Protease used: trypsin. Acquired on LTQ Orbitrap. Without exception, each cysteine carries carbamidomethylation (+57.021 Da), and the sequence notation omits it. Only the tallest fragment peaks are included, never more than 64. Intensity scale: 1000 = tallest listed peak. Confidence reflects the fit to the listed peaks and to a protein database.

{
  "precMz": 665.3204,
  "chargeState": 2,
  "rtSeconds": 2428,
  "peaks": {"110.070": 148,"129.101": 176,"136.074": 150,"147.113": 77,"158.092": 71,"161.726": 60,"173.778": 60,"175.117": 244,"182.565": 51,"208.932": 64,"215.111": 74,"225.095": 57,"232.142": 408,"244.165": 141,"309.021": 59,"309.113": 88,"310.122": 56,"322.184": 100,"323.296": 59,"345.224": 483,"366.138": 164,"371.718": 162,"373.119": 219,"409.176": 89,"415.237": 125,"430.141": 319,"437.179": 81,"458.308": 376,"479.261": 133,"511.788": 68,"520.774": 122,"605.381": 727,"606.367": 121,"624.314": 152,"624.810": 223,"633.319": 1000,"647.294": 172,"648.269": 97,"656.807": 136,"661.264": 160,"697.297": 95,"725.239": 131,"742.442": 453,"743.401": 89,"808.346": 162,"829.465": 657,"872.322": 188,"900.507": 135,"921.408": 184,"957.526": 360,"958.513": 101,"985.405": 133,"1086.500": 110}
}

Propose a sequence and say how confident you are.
{"[Gln->pyro-Glu]-QNM[Oxidation]GASHFIIGR": 0.99}

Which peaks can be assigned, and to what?
175.117 [y1], 232.142 [y2], 345.224 [y3], 458.308 [y4], 605.381 [y5], 742.442 [y6], 371.718 [y6(2+)], 829.465 [y7], 415.237 [y7(2+)], 900.507 [y8], 957.526 [y9], 479.261 [y9(2+)], 373.119 [b3], 430.141 [b4], 872.322 [b8], 985.405 [b9], 158.092 [y1-NH3], 215.111 [y2-NH3], 366.138 [b4-CH4SO], 437.179 [b5-CH4SO], 661.264 [b7-CH4SO], 633.319 [precursor-CH4SO(2+)], 656.807 [precursor-NH3(2+)], 110.070 [Imm-H]

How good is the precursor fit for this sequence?
The calculated m/z equals 665.3221; accordingly, the error equals -2.5 ppm.